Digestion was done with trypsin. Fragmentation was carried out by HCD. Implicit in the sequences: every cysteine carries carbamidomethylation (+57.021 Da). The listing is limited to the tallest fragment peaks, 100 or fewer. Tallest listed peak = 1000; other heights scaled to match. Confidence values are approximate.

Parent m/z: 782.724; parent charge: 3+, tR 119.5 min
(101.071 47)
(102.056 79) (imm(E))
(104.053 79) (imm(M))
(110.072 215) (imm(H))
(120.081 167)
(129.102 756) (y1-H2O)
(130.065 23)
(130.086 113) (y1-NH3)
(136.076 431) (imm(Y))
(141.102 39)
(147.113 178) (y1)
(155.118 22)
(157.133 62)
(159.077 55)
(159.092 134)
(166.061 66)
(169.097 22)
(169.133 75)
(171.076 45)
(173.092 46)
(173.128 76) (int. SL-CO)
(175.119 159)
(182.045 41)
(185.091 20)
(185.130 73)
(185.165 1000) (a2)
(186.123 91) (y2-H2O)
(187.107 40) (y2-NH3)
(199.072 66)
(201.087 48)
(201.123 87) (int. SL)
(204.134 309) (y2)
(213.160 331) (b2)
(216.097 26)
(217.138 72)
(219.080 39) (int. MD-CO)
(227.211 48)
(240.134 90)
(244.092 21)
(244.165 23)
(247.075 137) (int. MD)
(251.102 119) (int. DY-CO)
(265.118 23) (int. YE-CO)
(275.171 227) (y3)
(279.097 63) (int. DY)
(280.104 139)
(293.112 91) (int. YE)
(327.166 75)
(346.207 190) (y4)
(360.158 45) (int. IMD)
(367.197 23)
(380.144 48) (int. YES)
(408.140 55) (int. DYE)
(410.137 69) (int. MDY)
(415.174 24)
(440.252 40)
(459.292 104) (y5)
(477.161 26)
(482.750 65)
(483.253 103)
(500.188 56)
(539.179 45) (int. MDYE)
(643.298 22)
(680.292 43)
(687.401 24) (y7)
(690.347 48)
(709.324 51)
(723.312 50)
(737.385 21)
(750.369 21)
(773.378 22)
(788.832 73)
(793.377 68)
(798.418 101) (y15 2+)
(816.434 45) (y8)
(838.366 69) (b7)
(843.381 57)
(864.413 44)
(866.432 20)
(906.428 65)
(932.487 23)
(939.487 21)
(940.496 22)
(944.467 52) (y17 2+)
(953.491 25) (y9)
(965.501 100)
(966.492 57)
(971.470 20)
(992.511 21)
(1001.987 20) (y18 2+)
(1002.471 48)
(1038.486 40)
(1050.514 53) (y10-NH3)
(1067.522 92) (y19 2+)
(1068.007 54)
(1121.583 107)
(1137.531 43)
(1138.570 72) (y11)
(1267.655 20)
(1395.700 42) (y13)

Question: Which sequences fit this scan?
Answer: VIMDYESLEKANHEEVLAAGK, probability 99%

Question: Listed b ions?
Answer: b2 and b7.

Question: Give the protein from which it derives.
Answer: Purine nucleoside phosphorylase (PNP, P00491), residues 245 to 265.

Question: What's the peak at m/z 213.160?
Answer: m/z 213.160 = b2; the first 2 residues (VI), charge 1+.